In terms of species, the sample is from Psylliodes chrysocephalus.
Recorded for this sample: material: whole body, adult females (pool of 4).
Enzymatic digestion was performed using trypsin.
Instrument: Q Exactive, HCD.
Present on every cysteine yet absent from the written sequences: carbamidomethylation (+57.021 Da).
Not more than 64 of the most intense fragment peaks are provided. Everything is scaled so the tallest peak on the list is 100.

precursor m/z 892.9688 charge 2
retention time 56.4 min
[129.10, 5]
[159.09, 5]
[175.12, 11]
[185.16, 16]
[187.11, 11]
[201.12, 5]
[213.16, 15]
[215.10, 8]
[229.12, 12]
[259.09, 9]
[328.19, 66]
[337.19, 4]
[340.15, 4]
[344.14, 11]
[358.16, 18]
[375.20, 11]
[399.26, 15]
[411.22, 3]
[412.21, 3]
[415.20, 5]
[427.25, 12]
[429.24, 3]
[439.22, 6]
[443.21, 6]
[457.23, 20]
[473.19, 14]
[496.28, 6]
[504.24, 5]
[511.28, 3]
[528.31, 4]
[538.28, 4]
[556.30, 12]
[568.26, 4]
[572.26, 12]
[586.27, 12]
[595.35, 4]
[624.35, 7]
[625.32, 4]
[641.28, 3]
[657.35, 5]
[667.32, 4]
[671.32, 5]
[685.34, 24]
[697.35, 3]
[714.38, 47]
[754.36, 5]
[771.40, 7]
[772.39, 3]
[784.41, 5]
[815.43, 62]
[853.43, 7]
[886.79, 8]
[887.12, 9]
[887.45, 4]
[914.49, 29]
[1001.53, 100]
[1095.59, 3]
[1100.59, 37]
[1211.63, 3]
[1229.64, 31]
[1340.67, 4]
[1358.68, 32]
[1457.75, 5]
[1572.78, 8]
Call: VLDVEEVSVTPIEAER, probability 99%
Calculated mass: 1783.9204 Da; Precursor mass error: +1.5 ppm; Cleavages seen: 12 of 15; Taxon: Psylliodes chrysocephalus; Neutral mass: 1783.923 Da; Order taken from the database: V1-L2, P11-I12, A14-E15
Identified fragments: 1001.53 = y9, 328.19 = b3, 815.43 = y7, 714.38 = y6, 1100.59 = y10, 1358.68 = y12, 1229.64 = y11, 914.49 = y8, 685.34 = b6, 457.23 = int(LDVE), 358.16 = int(VEE), 185.16 = a2, 213.16 = b2, 399.26 = a4, 473.19 = int(DVEE), 229.12 = int(LD), 427.25 = b4, 556.30 = b5, 175.12 = y1, 344.14 = int(DVE), 187.11 = int(VS), 375.20 = y3, 259.09 = int(EE), 1572.78 = y14, 215.10 = int(DV), 853.43 = b8-H2O, 443.21 = int(IEAE), 784.41 = b7, 1457.75 = y13, 657.35 = a6, 504.24 = y4, 671.32 = y12-NH3²⁺, 201.12 = int(VT), 1340.67 = y12-H2O, 340.15 = int(VEE-H2O), 528.31 = a5, 538.28 = b5-H2O, 411.22 = int(PIEA), 697.35 = y6-NH3, 1211.63 = y11-H2O